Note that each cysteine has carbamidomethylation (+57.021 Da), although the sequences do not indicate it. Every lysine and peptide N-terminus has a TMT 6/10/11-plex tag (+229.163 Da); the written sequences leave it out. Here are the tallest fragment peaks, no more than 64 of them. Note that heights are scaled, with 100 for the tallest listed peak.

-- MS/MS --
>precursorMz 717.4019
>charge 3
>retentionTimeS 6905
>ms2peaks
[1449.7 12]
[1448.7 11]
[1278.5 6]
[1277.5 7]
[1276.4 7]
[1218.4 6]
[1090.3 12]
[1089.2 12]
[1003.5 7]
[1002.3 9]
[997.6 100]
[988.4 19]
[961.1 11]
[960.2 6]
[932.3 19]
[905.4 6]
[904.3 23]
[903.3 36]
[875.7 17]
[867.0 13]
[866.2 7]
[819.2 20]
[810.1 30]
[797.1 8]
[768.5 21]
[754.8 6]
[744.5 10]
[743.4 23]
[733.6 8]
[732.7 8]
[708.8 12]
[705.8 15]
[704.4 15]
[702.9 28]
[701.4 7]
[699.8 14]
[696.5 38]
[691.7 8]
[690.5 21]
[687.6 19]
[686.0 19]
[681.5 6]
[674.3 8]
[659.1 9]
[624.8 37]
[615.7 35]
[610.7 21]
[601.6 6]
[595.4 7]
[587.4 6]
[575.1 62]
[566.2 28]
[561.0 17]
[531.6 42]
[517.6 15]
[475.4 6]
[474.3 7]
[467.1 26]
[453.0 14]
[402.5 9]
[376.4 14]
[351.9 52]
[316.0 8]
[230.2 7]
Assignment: KDTEESVCGATLLLR (99%)
Bond coverage: 13 of 14 | From protein: Zinc finger ZZ-type and EF-hand domain-containing protein 1 (ZZEF1, O43149) | Neutral mass: 2149.184 Da | Stretches of unproven order: none
Labelled peaks:
y7 743.4
y8 903.3
y9 1002.3
y11 1218.4
y13 1448.7
b1 587.4
b2 2+ 351.9
b3 2+ 402.5
b4 932.3
b4 2+ 467.1
b5 2+ 531.6
b6 2+ 575.1
b7 2+ 624.8
b8 2+ 704.4
b9 2+ 732.7
b10 2+ 768.5
b11 2+ 819.2
b12 2+ 875.7
b14 2+ 988.4
y7 isotope 744.5
y8 isotope 904.3
y13 isotope 1449.7

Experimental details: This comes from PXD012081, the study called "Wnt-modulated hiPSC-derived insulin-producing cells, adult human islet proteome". The sample originates from Homo sapiens. The study tests whether modulating Wnt signalling (WNT3A, WNT4, WNT5A, WNT5B, WNT5A plus WNT5B, or the tankyrase inhibitor G007-LK) helps hiPSC-derived stage 7 insulin-producing cells mature toward adult human islets. Cells from three hiPSC lines at stages S6, S7 day 7, S7 day 14 and Wnt-modulated S7 cells, together with pooled adult human islets, were compared by TMT 11-plex global proteomics. Each LC-MS run is one basic-pH fraction of a multiplexed pool, so each run holds all conditions. Enzymatic digestion was performed using trypsin. The peptide ions were fragmented by CID; the mass spectrometer was Orbitrap Fusion. Fragment masses are of low resolution, good to about 0.5 m/z.